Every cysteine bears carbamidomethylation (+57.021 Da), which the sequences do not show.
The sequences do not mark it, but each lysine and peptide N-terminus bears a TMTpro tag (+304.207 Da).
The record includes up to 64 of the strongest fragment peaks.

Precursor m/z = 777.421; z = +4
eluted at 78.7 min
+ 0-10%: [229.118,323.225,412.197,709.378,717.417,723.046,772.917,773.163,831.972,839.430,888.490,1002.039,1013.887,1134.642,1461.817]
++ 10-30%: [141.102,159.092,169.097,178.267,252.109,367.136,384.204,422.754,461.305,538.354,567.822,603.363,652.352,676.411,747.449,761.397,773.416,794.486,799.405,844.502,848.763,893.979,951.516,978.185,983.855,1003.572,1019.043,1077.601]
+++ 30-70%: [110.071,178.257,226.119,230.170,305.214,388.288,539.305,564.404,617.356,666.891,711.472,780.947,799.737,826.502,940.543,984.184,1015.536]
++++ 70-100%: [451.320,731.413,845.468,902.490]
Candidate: GRLYPWGVVEVENPEHNDFLK
Probability correct: 0.99
Modified residues: only the fixed ones
Elemental formula: C131[13C]14H218N32[15N]4O39
Explained intensity: 64%
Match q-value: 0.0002
Protein's organism: Mus musculus
Stretches of unproven order: G1-Y4, P5-G7, P14-E15
Assigned peaks:
m/z 110.07: imm(H)
m/z 159.09: imm(W)
m/z 229.12: int. VE
m/z 252.11: int. HN
m/z 305.21: whole tag
m/z 367.14: int. HND
m/z 451.32: y1
m/z 564.40: y2
m/z 567.82: b7(2+)
m/z 617.36: b8(2+)
m/z 652.35: y8(2+)
m/z 666.89: b9(2+)
m/z 709.38: y9(2+)
m/z 711.47: y3
m/z 723.05: b16(3+)
m/z 731.41: b10(2+)
m/z 772.92: parent-H2O(4+)
m/z 773.16: parent-NH3(4+)
m/z 773.42: parent-NH3(4+) iso1
m/z 780.95: b11(2+)
m/z 794.49: b4
m/z 799.41: b18(3+)
m/z 799.74: b18(3+) iso1
m/z 826.50: y4
m/z 845.47: b12(2+)
m/z 893.98: b13-NH3(2+)
m/z 902.49: b13(2+)
m/z 940.54: y5
m/z 1015.54: b15(2+)
m/z 1134.64: b7
m/z 1461.82: b10

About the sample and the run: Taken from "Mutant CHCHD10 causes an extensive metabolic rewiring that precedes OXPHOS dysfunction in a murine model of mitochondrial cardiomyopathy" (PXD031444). organism=Mus musculus. Sample conditions: material: heart. Protease used: trypsin. Spectra were acquired by HCD fragmentation; the instrument was Orbitrap Fusion Lumos.